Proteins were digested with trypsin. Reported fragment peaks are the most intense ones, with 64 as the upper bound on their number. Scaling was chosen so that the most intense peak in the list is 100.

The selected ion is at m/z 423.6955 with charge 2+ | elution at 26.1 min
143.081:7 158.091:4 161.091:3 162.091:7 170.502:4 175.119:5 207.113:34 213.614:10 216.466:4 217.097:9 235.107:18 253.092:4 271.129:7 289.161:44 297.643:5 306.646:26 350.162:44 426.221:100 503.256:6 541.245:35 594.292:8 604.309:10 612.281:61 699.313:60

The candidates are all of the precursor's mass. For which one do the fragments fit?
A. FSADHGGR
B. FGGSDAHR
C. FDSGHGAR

Best fit: A
Tally of matched b and y ions: 11 for A, 3 for B and 3 for C.

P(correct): 99%
Ion assignments: y1 at 175.12, y3 at 289.16, y4 at 426.22, y4++ at 213.61, y5 at 541.25, y5++ at 271.13, y6 at 612.28, y6++ at 306.65, y7 at 699.31, y7++ at 350.16, b2 at 235.11, y1-NH3 at 158.09, y6-H2O++ at 297.64, b2-H2O at 217.10, a2 at 207.11, int(DH) at 253.09